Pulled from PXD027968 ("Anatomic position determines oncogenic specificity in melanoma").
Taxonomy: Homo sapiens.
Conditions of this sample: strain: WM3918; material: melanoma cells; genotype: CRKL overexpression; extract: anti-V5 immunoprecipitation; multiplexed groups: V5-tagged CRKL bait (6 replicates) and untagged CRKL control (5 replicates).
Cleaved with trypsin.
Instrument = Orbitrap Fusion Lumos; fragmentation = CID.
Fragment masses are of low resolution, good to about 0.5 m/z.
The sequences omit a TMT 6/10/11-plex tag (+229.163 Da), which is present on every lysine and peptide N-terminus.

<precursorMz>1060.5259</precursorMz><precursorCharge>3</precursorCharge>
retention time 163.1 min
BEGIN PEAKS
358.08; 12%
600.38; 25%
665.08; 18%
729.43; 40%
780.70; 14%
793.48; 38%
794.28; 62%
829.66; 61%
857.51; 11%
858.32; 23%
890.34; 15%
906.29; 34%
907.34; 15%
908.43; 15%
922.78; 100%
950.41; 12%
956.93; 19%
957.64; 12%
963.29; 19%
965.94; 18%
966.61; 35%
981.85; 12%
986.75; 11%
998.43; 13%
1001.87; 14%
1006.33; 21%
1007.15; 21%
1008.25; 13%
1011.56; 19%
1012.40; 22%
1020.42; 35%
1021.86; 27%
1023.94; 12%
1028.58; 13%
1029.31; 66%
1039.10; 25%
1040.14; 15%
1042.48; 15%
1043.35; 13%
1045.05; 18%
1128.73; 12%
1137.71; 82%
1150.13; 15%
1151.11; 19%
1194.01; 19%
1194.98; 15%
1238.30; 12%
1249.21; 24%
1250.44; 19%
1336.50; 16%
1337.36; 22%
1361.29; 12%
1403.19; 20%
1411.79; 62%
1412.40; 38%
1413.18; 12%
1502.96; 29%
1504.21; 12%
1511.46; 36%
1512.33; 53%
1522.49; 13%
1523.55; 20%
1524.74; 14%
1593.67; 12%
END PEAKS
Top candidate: QPEKEEEEEAGESVEDIFSEVVGR
Est. probability: 99%
Modified residues: only the fixed ones
Molecular formula: C130[13C]8H217N31[15N]2O52
Theoretical neutral mass: 3178.5559 Da
Precursor mass error: -0.0 ppm
Bond coverage: 10 of 23
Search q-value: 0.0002
Protein match: ATP-dependent RNA helicase DDX54 (DDX54, Q8TDD1)
Protein positions: 632-655
Neutral mass: 3178.556 Da
Order not shown by the fragments: P2-E6, G11-E12, V14-D16, F18-R24
Fragment ions: b1 358.08, b6++ 600.38, b7++ 665.08, b8++ 729.43, y7 793.48, b9++ 794.28, b10++ 829.66, y8 906.29, y8 M+1 907.34, b12++ 922.78, b13-H2O++ 956.93, b13++ 965.94, b16++ 1137.71, b17++ 1194.01, y12 1336.50, y23++ 1411.79, y14 1522.49, y15 1593.67